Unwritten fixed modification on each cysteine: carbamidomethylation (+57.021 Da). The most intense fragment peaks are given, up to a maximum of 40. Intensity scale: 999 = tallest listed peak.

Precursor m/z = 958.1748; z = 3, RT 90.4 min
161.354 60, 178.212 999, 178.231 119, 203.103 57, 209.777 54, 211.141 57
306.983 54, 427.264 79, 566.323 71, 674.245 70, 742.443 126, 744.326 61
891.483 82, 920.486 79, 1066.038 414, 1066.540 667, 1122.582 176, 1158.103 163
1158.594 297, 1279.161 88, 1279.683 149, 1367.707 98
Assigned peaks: 1279.683 (y11); 1066.038 (y19++); 1122.582 (y20++ +L); 1158.103 (y21++ +A); 1279.161 (y22++ +K[+114.0429]); 203.103 (b2 +TT); 742.443 (b6); 427.264 (LK[+114.0429]A internal); 1066.540 (y19++ isotope)
Plausible peptides:
1. TTLK[+114.0429]ALPEGACHLSCLQIASFLLSK: high
Monoisotopic mass: 2871.4987 Da
Share of listed intensity explained: 48%
Bonds covered: 6 of 24
Protein: Inositol 1,4,5-trisphosphate receptor-interacting protein (ITPRIP, Q8IWB1)
Residues: 394-418
Protein's organism: Homo sapiens
Observed mass: 2871.503 Da

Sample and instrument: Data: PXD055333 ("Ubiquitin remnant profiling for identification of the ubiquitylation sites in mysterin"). The biological source of the sample is Homo sapiens. Sample conditions: strain: HEK293T; material: cells; extract: K-ε-GG ubiquitin remnant peptide enrichment. Protein digestion was performed with trypsin. Instrument: Orbitrap Fusion Lumos, HCD.